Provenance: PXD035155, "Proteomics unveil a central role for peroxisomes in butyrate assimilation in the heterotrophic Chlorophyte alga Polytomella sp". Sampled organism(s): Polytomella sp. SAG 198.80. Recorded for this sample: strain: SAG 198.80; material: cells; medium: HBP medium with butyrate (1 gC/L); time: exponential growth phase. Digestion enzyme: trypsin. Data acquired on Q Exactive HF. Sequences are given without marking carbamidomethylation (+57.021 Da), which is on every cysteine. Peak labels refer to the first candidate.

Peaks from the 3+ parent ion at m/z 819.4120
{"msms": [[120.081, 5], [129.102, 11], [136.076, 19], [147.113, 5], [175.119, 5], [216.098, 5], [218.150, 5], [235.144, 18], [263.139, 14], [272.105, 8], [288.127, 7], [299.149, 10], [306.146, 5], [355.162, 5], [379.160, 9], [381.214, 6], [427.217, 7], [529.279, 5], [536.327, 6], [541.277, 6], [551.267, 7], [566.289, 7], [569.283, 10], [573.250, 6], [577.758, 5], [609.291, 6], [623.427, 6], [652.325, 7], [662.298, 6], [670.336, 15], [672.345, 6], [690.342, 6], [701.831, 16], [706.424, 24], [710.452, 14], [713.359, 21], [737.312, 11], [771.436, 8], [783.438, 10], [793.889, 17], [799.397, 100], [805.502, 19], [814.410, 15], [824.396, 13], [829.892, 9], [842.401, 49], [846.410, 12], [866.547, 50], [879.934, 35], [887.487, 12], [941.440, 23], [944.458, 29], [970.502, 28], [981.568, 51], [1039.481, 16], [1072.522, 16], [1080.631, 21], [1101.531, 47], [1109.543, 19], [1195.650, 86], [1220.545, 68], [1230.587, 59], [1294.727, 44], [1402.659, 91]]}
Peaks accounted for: 129.102 is y1-H2O; 136.076 is immonium Y; 147.113 is y1; 235.144 is a2; 263.139 is b2; 379.160 is int(YSQ); 623.427 is y5; 710.452 is y6; 866.547 is y8; 981.568 is y9; 1080.631 is y10; 1195.650 is y11; 1294.727 is y12
First choice: VYYSQYAGTEVDVDGVSHLLLK - probable
PTMs: none; Molecular formula: C112H170N26O36; Calculated mass: 2455.2271 Da; Mass error: -5.3 ppm; Matched intensity: 27%; Backbone bonds with an ion: 9 of 21; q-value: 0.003; Observed mass: 2455.214 Da; Stretches of unproven order: V1-Y2, Y3-E10, G15-V16, H18-L21